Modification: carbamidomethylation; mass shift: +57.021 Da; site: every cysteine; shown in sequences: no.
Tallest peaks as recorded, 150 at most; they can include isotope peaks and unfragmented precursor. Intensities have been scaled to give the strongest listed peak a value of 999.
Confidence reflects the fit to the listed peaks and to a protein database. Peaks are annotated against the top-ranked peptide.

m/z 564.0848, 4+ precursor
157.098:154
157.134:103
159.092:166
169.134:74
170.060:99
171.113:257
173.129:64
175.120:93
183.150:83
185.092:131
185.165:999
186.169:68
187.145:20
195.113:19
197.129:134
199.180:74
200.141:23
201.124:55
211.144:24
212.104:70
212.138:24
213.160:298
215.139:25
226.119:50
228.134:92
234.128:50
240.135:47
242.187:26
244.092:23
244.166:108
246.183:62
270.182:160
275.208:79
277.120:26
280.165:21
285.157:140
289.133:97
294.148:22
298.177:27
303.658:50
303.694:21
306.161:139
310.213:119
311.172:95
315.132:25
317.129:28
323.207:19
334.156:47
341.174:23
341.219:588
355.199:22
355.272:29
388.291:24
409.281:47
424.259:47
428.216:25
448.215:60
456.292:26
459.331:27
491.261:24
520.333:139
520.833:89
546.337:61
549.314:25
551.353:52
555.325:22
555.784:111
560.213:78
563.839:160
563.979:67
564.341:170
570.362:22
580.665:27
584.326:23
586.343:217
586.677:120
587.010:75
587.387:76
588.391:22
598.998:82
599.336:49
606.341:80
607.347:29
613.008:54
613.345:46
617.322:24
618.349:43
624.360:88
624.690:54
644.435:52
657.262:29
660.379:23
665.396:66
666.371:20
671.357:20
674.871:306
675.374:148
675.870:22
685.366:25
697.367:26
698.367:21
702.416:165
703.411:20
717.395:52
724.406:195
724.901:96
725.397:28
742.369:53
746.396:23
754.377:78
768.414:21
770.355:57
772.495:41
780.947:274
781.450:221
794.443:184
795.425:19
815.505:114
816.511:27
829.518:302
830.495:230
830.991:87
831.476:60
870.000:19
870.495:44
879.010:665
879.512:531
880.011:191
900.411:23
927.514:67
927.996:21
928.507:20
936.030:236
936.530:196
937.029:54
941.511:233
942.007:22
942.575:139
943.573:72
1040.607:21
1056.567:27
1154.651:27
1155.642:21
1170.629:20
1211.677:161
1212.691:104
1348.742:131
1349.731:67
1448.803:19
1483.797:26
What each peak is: 157.098 = int VG, 169.134 = int PV-CO, 171.113 = int GI, 185.165 = a2, 186.169 = a2 iso1, 197.129 = int PV, 200.141 = int IN-CO, 212.104 = int NP, 213.160 = b2, 226.119 = int PQ, 228.134 = int IN, 242.187 = a3, 244.092 = int DQ, 270.182 = b3, 275.208 = y2, 285.157 = int GIN, 310.213 = int PVI, 311.172 = int NPV, 315.132 = int DQA, 388.291 = y3, 409.281 = int PVIV, 424.259 = int INPV, 428.216 = int IDQA, 459.331 = y4, 549.314 = y10++, 570.362 = y5-NH3, 586.343 = y17+++, 586.677 = y17+++ iso1, 587.010 = y17+++ iso2, 587.387 = y5, 588.391 = y5 iso1, 606.341 = y12++, 624.360 = y18+++, 624.690 = y18+++ iso1, 674.871 = y13++, 675.374 = y13++ iso1, 675.870 = y13++ iso2, 702.416 = y6, 724.406 = y14++, 724.901 = y14++ iso1, 725.397 = y14++ iso2, 780.947 = y15++, 781.450 = y15++ iso1, 815.505 = y7, 816.511 = y7 iso1, 870.000 = y17-H2O++, 870.495 = y17-NH3++, 879.010 = y17++, 879.512 = y17++ iso1, 880.011 = y17++ iso2, 927.514 = y18-NH3++, 936.030 = y18++, 936.530 = y18++ iso1, 937.029 = y18++ iso2, 1040.607 = y9, 1154.651 = y11, 1211.677 = y12, 1212.691 = y12 iso1, 1348.742 = y13
What it could be:
1) LVGINPVIVHGGGPQIDQALKK, probability 99%
Modified residues: none
Formula: C102H173N29O28
Calculated mass: 2252.3005 Da
Precursor mass error: +4.3 ppm
Explained intensity: 57%
Residues whose order the peaks leave open: L1-V2, P6-V7, P14-Q15

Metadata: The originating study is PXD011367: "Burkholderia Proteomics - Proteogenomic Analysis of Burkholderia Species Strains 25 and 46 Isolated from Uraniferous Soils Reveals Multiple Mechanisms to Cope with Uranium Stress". The analysed material came from Burkholderia sp. H5.7(2011). Conditions of this sample: strain: SRS-46; genome: SAMN08567954; material: cells; treatment: uranyl nitrate; dose: 1000 µM uranium; time: 1 day; medium: 4 M medium with 0.04% yeast extract. The digesting enzyme was trypsin. Mass spectrometer: Q Exactive.